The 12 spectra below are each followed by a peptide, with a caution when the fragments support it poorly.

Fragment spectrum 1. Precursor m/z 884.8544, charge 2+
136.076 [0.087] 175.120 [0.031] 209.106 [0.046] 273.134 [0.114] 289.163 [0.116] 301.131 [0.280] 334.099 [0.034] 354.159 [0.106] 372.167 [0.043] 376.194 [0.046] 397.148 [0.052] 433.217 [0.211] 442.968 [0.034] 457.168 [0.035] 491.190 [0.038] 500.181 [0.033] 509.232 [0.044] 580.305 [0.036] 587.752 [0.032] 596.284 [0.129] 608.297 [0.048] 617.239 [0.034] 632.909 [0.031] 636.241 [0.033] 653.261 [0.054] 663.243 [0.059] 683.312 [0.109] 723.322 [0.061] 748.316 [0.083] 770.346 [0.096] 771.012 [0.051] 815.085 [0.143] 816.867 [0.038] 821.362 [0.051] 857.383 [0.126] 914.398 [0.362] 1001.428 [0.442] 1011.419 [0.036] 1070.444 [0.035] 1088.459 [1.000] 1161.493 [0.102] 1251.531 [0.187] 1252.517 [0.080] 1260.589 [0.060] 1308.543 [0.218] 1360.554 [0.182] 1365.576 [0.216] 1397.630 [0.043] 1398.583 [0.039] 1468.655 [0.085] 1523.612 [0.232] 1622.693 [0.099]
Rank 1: none found

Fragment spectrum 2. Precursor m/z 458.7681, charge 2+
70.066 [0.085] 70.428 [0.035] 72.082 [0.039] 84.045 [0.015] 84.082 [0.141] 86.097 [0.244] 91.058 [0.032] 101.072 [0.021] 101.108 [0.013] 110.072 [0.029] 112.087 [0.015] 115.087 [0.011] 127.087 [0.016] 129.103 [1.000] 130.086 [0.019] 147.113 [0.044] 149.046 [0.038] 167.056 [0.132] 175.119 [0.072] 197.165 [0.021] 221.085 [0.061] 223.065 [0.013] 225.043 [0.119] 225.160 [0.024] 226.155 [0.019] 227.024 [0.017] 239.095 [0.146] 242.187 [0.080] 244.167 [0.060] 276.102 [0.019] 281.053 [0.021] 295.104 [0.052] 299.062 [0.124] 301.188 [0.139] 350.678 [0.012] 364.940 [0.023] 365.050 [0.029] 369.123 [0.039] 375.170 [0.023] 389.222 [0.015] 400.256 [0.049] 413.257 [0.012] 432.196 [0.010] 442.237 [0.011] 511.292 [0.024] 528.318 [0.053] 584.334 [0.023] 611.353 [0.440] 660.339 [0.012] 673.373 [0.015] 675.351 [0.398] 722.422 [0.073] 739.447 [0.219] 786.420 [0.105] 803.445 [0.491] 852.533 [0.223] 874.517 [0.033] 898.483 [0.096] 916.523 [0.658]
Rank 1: LKM(+15.99)QVGPK [near certain]
Error: +0.5 ppm | Share of listed intensity explained: 74% | Residues the ladder does not order: none
Marked peaks: imm. P 70.066, imm. V 72.082, imm. Q-NH3 84.045, imm. K-NH3 84.082, imm. L/I 86.097, imm. Q 101.072, imm. K 101.108, y1-H2O 129.103, y1-NH3 130.086, y1 147.113, b2-NH3 225.160, y2-H2O 226.155, b2 242.187, y2 244.167, y3 301.188, int. M(+15.99)QV 375.170, b3 389.222, y4 400.256, int. M(+15.99)QVG 432.196, y5-NH3 511.292, y5 528.318, y6-CH4SO 611.353, b6 673.373, y6 675.351, y7-CH4SO 739.447, y7-NH3 786.420, y7 803.445, parent 916.523

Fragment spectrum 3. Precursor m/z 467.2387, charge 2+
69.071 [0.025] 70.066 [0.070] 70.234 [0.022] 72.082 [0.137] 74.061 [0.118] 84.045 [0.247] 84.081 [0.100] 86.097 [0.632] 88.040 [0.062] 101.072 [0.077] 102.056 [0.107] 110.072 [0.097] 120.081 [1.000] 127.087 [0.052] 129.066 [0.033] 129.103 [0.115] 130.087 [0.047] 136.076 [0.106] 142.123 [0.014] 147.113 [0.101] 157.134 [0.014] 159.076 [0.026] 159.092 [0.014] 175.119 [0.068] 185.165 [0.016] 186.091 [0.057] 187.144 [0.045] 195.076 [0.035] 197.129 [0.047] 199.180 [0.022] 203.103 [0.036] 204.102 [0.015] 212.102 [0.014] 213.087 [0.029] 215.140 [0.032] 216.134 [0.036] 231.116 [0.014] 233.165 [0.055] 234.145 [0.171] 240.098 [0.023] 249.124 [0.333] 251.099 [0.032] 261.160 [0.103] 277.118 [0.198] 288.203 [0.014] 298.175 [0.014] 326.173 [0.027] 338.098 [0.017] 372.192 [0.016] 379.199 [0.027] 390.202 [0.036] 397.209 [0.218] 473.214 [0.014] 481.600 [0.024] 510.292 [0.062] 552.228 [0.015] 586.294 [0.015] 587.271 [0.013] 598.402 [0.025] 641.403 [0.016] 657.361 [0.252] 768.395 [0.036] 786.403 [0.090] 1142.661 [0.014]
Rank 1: FEFLYSK [near certain]
Error: -1.6 ppm | Share of listed intensity explained: 74% | From protein: DUF3800 domain-containing protein (HWQ14_16310, A0A7H8UGT1) | Residues: 196-202 | Organism: Enterobacter cloacae | Residues the ladder does not order: none
Marked peaks: imm. E-H2O 84.045, imm. K-NH3 84.081, imm. L/I 86.097, imm. E 102.056, imm. F 120.081, y1-H2O 129.103, y1-NH3 130.087, imm. Y 136.076, y1 147.113, y2-H2O 216.134, int. FL-CO 233.165, y2 234.145, a2 249.124, int. YS 251.099, int. FL 261.160, b2 277.118, int. EFL-H2O 372.192, y3-H2O 379.199, int. EFL 390.202, y3 397.209, y4 510.292, y5 657.361, y6-H2O 768.395, y6 786.403

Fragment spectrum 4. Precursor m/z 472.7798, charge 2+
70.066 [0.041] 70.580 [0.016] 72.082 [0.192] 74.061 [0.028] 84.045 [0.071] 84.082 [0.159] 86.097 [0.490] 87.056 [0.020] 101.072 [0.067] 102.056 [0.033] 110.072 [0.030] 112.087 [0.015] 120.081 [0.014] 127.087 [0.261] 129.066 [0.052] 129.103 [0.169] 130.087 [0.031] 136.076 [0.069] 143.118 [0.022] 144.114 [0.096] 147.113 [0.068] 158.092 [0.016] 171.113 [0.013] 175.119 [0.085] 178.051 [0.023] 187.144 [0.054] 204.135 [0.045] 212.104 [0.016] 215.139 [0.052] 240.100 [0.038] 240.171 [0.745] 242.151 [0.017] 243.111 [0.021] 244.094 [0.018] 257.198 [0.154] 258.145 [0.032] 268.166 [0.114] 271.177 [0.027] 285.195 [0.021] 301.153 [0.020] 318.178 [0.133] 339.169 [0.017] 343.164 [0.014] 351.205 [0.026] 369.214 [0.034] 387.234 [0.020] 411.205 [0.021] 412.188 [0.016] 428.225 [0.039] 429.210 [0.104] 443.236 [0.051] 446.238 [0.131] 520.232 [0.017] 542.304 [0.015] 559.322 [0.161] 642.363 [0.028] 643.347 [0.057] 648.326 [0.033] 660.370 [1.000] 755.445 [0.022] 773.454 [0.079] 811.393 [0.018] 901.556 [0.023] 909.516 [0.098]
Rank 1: no confident match

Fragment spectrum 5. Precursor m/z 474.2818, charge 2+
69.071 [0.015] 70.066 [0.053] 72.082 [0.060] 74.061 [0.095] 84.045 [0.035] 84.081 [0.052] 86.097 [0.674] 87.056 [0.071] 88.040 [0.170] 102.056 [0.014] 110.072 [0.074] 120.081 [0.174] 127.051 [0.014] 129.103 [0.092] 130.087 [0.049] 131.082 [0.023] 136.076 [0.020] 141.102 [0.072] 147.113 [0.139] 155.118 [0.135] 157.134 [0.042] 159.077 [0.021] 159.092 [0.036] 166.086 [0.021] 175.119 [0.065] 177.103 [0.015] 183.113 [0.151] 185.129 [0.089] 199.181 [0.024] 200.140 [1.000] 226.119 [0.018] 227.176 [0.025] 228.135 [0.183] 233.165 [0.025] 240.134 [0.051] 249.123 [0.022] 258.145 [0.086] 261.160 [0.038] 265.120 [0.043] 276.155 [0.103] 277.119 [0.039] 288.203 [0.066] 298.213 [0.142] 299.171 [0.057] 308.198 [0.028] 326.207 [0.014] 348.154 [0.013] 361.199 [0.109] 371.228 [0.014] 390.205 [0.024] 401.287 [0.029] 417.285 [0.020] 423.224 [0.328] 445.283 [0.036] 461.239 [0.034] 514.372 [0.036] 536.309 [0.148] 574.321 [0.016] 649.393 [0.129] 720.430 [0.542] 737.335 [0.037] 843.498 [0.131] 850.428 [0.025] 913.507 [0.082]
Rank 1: NIALIFEK [very likely]
Error: +0.3 ppm | Share of listed intensity explained: 71% | Residues the ladder does not order: N1-I2
Marked peaks: imm. E-H2O 84.045, imm. K-NH3 84.081, imm. L/I 86.097, a1 87.056, imm. E 102.056, imm. F 120.081, y1-H2O 129.103, y1-NH3 130.087, y1 147.113, int. IA-CO 157.134, int. IA 185.129, int. LI-CO 199.181, a2 200.140, int. LI 227.176, b2 228.135, int. IF-CO 233.165, int. FE-CO 249.123, y2-H2O 258.145, int. IF 261.160, y2 276.155, int. FE 277.119, int. IAL 298.213, b3 299.171, int. IFE 390.205, y3 423.224, int. ALIF 445.283, y4 536.309, y5 649.393, y6 720.430

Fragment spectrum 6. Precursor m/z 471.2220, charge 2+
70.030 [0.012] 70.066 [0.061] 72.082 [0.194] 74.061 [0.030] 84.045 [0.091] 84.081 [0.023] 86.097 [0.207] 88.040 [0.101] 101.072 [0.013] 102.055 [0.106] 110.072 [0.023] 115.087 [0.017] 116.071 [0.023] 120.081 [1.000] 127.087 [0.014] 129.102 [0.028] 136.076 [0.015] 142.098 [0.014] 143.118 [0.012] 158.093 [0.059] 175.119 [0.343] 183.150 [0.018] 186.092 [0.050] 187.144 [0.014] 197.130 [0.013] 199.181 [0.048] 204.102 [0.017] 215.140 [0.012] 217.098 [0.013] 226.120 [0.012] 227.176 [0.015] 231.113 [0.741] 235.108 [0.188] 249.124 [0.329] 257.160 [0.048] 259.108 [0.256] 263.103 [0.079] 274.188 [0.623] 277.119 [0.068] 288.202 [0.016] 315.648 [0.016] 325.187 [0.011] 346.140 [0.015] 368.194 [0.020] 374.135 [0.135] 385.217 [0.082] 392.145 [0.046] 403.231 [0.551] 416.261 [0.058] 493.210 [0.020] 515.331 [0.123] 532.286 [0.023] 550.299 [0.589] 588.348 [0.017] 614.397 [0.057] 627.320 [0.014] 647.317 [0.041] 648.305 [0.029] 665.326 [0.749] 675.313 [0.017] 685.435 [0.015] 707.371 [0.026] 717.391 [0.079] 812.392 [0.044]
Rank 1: EFDFEVR [very likely]
Error: +0.4 ppm | Share of listed intensity explained: 75% | From protein: Serine--tRNA ligase (serS, A0A7H8UIK7) | Residues: 131-137 | Organism: Enterobacter cloacae | Residues the ladder does not order: none
Marked peaks: imm. V 72.082, imm. E-H2O 84.045, imm. D 88.040, a1 102.055, imm. F 120.081, y1-NH3 158.093, y1 175.119, int. FD-CO 235.108, a2 249.124, y2-NH3 257.160, b2-H2O 259.108, int. FD 263.103, y2 274.188, b2 277.119, b3-H2O 374.135, y3-H2O 385.217, b3 392.145, y3 403.231, y4-H2O 532.286, y4 550.299, y5-H2O 647.317, y5-NH3 648.305, y5 665.326, y6 812.392

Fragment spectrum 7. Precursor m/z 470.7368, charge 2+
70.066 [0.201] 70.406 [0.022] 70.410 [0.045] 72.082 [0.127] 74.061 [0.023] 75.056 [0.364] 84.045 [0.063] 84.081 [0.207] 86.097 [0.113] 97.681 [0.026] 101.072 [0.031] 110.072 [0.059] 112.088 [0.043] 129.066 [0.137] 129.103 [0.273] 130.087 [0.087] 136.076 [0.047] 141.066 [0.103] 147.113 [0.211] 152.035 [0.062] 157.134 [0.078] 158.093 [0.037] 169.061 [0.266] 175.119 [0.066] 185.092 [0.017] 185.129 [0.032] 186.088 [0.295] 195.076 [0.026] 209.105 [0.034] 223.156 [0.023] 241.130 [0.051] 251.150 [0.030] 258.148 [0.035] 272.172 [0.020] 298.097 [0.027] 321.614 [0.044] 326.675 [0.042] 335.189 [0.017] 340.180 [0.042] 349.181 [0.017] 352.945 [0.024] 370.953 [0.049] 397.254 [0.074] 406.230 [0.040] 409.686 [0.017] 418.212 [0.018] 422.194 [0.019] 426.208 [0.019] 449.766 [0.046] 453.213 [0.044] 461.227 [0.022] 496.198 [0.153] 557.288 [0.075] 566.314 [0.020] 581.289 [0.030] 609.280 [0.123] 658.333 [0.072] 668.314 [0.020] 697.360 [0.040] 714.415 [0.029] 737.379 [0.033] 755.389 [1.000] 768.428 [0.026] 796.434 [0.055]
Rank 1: GQPTC(+57.02)HIK [very likely]
Error: -0.6 ppm | Share of listed intensity explained: 63% | Residues the ladder does not order: G1-Q2, H6-I7
Marked peaks: imm. P 70.066, imm. T 74.061, imm. Q-NH3 84.045, imm. K-NH3 84.081, imm. L/I 86.097, imm. Q 101.072, imm. H 110.072, y1-H2O 129.103, y1-NH3 130.087, y1 147.113, a2 158.093, b2-NH3 169.061, b2 186.088, int. HI-CO 223.156, int. HI 251.150, int. C(+57.02)H 298.097, y3 397.254, int. PTC(+57.02)H 496.198, y4 557.288, int. PTC(+57.02)HI 609.280, y5 658.333, y6-H2O 737.379, y6 755.389

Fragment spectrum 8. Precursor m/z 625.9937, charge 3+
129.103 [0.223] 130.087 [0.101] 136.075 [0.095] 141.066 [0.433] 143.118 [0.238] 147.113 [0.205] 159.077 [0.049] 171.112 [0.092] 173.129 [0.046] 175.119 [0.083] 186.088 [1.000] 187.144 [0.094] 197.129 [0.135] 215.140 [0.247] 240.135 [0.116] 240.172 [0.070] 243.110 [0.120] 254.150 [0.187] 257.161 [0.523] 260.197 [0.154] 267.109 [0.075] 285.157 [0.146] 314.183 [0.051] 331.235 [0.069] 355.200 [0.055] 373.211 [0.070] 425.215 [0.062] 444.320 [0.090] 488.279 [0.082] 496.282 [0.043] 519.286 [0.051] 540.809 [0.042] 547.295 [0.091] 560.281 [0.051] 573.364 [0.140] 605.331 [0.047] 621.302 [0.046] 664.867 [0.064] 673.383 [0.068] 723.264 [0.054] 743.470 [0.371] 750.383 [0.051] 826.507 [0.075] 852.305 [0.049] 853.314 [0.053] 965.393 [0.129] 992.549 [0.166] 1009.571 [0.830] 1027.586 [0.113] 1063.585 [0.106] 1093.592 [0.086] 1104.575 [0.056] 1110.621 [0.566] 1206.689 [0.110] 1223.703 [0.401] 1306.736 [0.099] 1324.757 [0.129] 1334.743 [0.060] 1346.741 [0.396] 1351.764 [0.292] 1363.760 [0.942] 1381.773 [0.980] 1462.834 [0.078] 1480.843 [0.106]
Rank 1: unidentified

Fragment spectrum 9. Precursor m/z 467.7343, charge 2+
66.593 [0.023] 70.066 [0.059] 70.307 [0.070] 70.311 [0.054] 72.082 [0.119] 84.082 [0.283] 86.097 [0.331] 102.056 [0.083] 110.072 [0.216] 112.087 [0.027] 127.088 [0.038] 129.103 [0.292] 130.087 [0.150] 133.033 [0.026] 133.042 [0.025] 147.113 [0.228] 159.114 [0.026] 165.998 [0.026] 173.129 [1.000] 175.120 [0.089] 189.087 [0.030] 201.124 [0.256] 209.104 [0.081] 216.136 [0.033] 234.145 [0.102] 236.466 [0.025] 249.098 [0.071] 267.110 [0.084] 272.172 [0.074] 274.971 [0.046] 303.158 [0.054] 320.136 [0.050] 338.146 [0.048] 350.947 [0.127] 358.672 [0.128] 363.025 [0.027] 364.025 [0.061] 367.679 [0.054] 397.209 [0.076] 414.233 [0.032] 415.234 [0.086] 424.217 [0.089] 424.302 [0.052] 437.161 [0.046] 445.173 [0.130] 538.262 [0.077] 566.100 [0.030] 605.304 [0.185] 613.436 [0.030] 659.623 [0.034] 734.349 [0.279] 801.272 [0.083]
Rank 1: SLEHAYSK [very likely]
Error: -1.7 ppm | Share of listed intensity explained: 74% | Residues the ladder does not order: H4-A5
Marked peaks: imm. K-NH3 84.082, imm. L/I 86.097, imm. E 102.056, imm. H 110.072, y1-H2O 129.103, y1-NH3 130.087, y1 147.113, a2 173.129, b2 201.124, int. HA 209.104, y2-H2O 216.136, y2 234.145, int. EH-H2O 249.098, int. EH 267.110, y5^2+ 303.158, int. EHA-H2O 320.136, int. EHA 338.146, y6-H2O^2+ 358.672, y6^2+ 367.679, y3 397.209, y7^2+ 424.217, b5 538.262, y5 605.304, y6 734.349

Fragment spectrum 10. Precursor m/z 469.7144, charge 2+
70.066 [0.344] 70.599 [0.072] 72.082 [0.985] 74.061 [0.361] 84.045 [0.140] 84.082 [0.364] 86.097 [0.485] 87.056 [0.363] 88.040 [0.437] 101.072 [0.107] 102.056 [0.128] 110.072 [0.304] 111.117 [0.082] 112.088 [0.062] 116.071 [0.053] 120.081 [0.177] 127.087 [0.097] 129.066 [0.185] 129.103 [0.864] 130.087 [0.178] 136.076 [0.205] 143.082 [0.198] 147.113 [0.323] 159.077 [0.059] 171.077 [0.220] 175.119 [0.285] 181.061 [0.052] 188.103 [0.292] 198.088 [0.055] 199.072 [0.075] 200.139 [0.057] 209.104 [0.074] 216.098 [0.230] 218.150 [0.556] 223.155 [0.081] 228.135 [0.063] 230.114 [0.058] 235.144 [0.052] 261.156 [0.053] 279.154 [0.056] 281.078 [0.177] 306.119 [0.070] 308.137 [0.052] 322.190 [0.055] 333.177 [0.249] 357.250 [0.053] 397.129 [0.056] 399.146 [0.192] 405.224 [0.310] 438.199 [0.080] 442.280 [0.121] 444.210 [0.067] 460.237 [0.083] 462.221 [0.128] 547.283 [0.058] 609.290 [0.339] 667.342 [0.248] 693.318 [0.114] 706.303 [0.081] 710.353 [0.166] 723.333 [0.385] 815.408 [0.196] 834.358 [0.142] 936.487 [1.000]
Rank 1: NTNFEDAK [near certain]
Error: +0.1 ppm | Share of listed intensity explained: 44% | Residues the ladder does not order: N1-T2
Marked peaks: imm. T 74.061, imm. E-H2O 84.045, imm. K-NH3 84.082, a1 87.056, imm. D 88.040, imm. E 102.056, imm. F 120.081, y1-H2O 129.103, y1-NH3 130.087, y1 147.113, a2 188.103, b2-H2O 198.088, b2-NH3 199.072, y2-H2O 200.139, b2 216.098, y2 218.150, y3 333.177, y4-H2O 444.210, y4 462.221, y5 609.290, y6-NH3 706.303, y6 723.333

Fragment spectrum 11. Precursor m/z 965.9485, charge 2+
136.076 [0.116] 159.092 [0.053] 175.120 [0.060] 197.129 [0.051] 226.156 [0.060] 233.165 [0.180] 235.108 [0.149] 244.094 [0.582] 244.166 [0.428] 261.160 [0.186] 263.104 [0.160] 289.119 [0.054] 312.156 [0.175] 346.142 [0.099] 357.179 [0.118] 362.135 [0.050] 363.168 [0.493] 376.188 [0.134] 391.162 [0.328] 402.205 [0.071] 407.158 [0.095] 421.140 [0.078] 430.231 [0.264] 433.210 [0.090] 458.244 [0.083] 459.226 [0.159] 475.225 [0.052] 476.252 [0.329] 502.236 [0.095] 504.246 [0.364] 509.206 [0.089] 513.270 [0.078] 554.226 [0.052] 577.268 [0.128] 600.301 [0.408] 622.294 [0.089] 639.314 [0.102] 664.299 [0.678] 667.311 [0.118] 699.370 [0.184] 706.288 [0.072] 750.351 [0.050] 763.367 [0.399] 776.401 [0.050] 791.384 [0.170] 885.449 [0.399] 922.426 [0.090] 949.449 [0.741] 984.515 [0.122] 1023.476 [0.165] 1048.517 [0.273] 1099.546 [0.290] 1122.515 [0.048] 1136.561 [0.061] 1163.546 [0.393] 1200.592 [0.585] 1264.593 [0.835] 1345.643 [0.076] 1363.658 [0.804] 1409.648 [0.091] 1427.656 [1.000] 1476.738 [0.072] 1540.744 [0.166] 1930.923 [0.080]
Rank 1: GADFLYTDVWVSM(+15.99)GEPK [near certain]
Error: +0.3 ppm | Share of listed intensity explained: 85% | Residues the ladder does not order: G1-D3, G14-E15, P16-K17
Marked peaks: imm. Y 136.076, imm. W 159.092, y2-H2O 226.156, int. FL-CO 233.165, int. DF-CO 235.108, b3 244.094, y2 244.166, int. FL 261.160, int. DF 263.104, a4 363.168, int. DFL 376.188, b4 391.162, int. SM(+15.99)GE 421.140, y4 430.231, y8^2+ 475.225, a5 476.252, int. TDVW 502.236, b5 504.246, y5-CH4SO 513.270, y5 577.268, y6-CH4SO 600.301, a6 639.314, y6 664.299, b6 667.311, y7-CH4SO 699.370, b7-H2O 750.351, y7 763.367, y8-CH4SO 885.449, y8 949.449, y9-CH4SO 984.515, y9 1048.517, y10-CH4SO 1099.546, y10 1163.546, y11-CH4SO 1200.592, y11 1264.593, y12-CH4SO 1363.658, y12-H2O 1409.648, y12 1427.656, y13-CH4SO 1476.738, y13 1540.744

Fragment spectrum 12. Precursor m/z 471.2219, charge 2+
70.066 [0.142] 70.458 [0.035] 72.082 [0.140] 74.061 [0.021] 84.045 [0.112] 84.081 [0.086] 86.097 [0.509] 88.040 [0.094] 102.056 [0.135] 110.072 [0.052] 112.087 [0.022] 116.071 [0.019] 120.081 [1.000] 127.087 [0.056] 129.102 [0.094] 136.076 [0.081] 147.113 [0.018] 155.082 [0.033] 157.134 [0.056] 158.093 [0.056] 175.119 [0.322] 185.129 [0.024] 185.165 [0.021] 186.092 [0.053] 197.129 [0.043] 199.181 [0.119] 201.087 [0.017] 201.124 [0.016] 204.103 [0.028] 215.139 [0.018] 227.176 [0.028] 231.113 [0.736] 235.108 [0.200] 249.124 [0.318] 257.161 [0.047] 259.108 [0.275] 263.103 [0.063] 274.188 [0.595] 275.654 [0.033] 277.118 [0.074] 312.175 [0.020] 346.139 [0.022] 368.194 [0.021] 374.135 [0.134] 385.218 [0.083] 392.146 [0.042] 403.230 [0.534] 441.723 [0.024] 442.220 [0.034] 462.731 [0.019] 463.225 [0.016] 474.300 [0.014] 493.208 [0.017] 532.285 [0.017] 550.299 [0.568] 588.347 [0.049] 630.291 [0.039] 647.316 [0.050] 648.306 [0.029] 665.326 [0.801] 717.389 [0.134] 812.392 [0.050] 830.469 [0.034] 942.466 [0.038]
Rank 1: EFDFEVR [very likely]
Error: +0.2 ppm | Share of listed intensity explained: 68% | From protein: Serine--tRNA ligase (serS, A0A7H8UIK7) | Residues: 131-137 | Organism: Enterobacter cloacae | Residues the ladder does not order: none
Marked peaks: imm. V 72.082, imm. E-H2O 84.045, imm. D 88.040, a1 102.056, imm. R-NH3 112.087, imm. F 120.081, y1-NH3 158.093, y1 175.119, int. FD-CO 235.108, a2 249.124, y2-NH3 257.161, b2-H2O 259.108, int. FD 263.103, y2 274.188, y4^2+ 275.654, b2 277.118, b3-H2O 374.135, y3-H2O 385.218, b3 392.146, y3 403.230, y4-H2O 532.285, y4 550.299, y5-H2O 647.316, y5-NH3 648.306, y5 665.326, y6 812.392

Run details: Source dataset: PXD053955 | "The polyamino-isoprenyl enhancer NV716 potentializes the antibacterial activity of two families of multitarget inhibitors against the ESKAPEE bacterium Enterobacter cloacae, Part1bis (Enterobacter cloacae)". The sample is from Enterobacter cloacae. Proteins were cut into peptides with trypsin. Recorded on Q Exactive Plus. The peak lists were processed by MaxQuant, which moves fragments of known charge to their 1+ m/z.